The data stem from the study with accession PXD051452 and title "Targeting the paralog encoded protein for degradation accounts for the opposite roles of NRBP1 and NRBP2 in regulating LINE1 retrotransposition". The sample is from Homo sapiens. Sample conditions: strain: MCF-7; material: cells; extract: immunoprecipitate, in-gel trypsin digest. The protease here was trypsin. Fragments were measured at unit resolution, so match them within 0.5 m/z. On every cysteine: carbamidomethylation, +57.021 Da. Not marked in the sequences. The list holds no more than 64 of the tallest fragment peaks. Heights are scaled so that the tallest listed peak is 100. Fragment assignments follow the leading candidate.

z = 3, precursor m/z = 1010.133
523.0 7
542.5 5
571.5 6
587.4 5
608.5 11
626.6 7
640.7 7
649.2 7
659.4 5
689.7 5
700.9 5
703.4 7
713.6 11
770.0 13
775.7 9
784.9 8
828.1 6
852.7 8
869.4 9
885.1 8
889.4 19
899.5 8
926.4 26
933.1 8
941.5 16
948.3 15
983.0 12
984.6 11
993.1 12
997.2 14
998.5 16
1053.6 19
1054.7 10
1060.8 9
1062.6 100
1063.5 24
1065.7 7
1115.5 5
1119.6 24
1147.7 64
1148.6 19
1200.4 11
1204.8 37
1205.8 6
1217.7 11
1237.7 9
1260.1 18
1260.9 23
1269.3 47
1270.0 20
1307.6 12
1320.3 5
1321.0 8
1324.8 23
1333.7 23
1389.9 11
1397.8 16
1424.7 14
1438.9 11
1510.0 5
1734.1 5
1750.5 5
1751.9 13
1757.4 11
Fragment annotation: 770.0 is y13²⁺, 869.4 is y15²⁺, 941.5 is y17²⁺, 1204.8 is y22²⁺, 1269.3 is y23²⁺, 889.4 is y24³⁺, 1397.8 is y25²⁺, 1053.6 is y19-H2O²⁺, 1062.6 is y9 or y19²⁺, 1147.7 is b10 or y21²⁺
Candidate: YAEQENGINQGSAQM(ox)LSEN(deam)GELKFPEK (15%); alternatively YAEQENGIN(deam)QGSAQM(ox)LSENGELKFPEK (10%); alternatively YAEQENGINQ(deam)GSAQM(ox)LSENGELKFPEK (10%); alternatively YAEQENGINQGSAQMLSEN(deam)GELKFP(ox)EK (5%); alternatively another sequence or form (60%)
Measured neutral mass: 3027.377 Da